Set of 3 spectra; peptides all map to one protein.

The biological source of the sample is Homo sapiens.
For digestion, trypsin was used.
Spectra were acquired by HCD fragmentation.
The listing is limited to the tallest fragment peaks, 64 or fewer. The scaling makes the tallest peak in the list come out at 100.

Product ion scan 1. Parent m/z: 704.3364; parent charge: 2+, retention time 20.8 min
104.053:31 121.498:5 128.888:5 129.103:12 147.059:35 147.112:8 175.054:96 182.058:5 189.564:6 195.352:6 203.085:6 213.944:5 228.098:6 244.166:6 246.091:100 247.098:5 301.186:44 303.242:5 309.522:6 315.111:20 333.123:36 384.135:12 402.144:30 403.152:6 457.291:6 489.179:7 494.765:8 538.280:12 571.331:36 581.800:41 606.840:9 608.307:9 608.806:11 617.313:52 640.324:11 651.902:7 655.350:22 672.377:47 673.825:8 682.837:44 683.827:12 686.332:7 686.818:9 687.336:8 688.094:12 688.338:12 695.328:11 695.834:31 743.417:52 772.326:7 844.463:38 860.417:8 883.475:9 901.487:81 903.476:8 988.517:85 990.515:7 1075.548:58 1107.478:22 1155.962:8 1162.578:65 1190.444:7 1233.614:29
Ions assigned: 104.053 -> immonium M; 129.103 -> y1-H2O+; 147.059 -> a1+; 147.112 -> y1+; 175.054 -> b1+; 246.091 -> b2+; 301.186 -> y3+; 315.111 -> b3-H2O+; 333.123 -> b3+; 402.144 -> b4-H2O+; 457.291 -> y4+; 489.179 -> b5-H2O+; 494.765 -> y10++; 538.280 -> y11++; 571.331 -> y5+; 581.800 -> y12++; 608.307 -> y13-H2O++; 608.806 -> y13-NH3++; 617.313 -> y13++; 655.350 -> y6-NH3+; 672.377 -> y6+; 695.328 -> p-H2O++; 695.834 -> p-NH3++; 743.417 -> y7+; 844.463 -> y8+; 883.475 -> y9-H2O+; 901.487 -> y9+; 988.517 -> y10+; 1075.548 -> y11+; 1107.478 -> b11+; 1162.578 -> y12+; 1233.614 -> y13+
Proposed peptide: [+43.0058]-MASSSGTATNRPGK (confidence 99%)

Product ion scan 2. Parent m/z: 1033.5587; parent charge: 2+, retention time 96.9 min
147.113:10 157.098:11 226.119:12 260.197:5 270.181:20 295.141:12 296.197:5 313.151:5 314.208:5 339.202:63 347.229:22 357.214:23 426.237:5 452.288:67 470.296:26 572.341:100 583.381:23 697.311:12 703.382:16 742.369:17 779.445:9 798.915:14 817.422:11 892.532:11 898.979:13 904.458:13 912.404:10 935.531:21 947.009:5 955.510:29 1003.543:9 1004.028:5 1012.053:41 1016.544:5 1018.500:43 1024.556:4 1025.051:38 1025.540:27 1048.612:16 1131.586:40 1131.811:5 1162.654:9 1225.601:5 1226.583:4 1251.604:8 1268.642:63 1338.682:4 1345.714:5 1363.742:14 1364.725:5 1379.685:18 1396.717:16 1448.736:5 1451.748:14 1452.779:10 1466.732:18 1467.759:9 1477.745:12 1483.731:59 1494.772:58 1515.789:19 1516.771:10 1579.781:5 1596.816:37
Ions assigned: 147.113 -> y1+; 157.098 -> b1+; 226.119 -> internal PQ; 260.197 -> y2+; 270.181 -> b2+; 295.141 -> internal PQS-H2O; 296.197 -> internal LSI-H2O; 313.151 -> internal PQS; 314.208 -> internal LSI; 339.202 -> b3-H2O+; 347.229 -> y3+; 357.214 -> b3+; 426.237 -> internal PQSL; 452.288 -> b4-H2O+; 470.296 -> b4+; 572.341 -> y5+; 583.381 -> b5+; 703.382 -> y6+; 742.369 -> y13++; 798.915 -> y14++; 817.422 -> y7+; 898.979 -> y16++; 904.458 -> y8+; 935.531 -> b8+; 947.009 -> y17-NH3++; 955.510 -> y17++; 1018.500 -> y9+; 1024.556 -> p-H2O++; 1025.051 -> p-NH3++; 1048.612 -> b9+; 1131.586 -> y10+; 1162.654 -> b10+; 1251.604 -> y11-NH3+; 1268.642 -> y11+; 1345.714 -> b12-H2O+; 1363.742 -> b12+; 1379.685 -> y12-NH3+; 1396.717 -> y12+; 1477.745 -> b13-NH3+; 1483.731 -> y13+; 1494.772 -> b13+; 1579.781 -> y14-NH3+; 1596.816 -> y14+
Proposed peptide: [+43.0058]-ILSILSQHINSNMPQSLK (confidence 99%)

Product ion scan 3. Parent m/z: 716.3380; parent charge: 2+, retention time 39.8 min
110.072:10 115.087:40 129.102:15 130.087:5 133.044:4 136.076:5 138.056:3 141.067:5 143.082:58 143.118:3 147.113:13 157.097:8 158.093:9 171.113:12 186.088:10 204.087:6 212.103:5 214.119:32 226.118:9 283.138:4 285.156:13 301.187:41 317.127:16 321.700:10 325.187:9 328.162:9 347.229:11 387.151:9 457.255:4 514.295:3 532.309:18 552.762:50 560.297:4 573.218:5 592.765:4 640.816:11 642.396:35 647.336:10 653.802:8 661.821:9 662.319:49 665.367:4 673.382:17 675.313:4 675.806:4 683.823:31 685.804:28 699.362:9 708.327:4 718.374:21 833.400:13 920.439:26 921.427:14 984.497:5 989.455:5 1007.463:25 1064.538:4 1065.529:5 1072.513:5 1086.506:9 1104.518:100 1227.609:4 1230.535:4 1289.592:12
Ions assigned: 115.087 -> a1+; 129.102 -> y1-H2O+; 130.087 -> y1-NH3+; 143.082 -> b1+; 147.113 -> y1+; 158.093 -> internal AN-CO; 186.088 -> internal AN; 212.103 -> internal NP; 214.119 -> b2+; 283.138 -> internal ANP; 328.162 -> b3+; 347.229 -> y3+; 387.151 -> internal PSSD; 514.295 -> y5-H2O+; 532.309 -> y5+; 552.762 -> y11++; 573.218 -> internal PSSDAD; 647.336 -> y6+; 718.374 -> y7+; 833.400 -> y8+; 920.439 -> y9+; 989.455 -> y10-H2O+; 1007.463 -> y10+; 1086.506 -> y11-H2O+; 1104.518 -> y11+; 1289.592 -> y13+
Proposed peptide: [+43.0058]-VANPSSDADGQSLK (confidence 99%)

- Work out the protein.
  MAX gene-associated protein (MGA, Q8IWI9).